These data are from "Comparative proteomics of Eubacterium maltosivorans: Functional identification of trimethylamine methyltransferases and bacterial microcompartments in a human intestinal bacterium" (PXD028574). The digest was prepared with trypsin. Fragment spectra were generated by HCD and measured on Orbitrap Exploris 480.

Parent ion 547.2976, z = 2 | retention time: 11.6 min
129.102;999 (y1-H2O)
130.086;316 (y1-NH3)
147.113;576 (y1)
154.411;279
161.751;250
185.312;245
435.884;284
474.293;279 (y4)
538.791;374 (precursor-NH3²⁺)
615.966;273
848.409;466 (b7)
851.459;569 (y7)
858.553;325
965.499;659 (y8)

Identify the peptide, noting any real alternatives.
KNTFEEVVK
Assignment confidence: 0.99